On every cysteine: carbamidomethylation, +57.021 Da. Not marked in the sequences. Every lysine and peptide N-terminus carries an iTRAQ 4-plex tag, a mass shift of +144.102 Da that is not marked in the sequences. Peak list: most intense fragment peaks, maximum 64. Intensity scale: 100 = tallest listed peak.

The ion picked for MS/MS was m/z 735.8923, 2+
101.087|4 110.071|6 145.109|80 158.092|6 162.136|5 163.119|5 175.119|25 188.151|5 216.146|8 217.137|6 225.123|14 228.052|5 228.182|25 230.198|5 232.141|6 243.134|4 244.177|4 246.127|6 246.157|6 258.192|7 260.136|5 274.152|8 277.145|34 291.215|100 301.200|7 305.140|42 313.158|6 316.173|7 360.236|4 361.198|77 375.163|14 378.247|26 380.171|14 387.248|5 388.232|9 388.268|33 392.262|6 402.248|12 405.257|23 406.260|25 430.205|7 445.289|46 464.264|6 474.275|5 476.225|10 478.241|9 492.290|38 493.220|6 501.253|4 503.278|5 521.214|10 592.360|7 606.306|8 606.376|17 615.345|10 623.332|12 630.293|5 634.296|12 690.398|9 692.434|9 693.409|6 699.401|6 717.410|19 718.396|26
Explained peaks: y1 +K (291.215), y2 +T (392.262), b2 +GN (316.173), y3-H2O (445.289), a3 (387.248), intact tag (145.109)
Plausible peptides:
1) GNVGQSAYSATK, probability 90%
Calculated mass: 1469.7718 Da
Precursor error: -1.2 ppm
Protein's organism: Mus musculus
Residues whose order the peaks leave open: G1-N2, V3-A10

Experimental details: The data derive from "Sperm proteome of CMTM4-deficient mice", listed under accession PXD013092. The sample comes from Mus musculus. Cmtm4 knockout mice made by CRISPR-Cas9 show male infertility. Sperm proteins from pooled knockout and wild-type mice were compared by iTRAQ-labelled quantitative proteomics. The sample: material: sperm; itraq mix: Cmtm4 knockout and wild type. Digestion of the proteins employed trypsin. MS instrument: Q Exactive.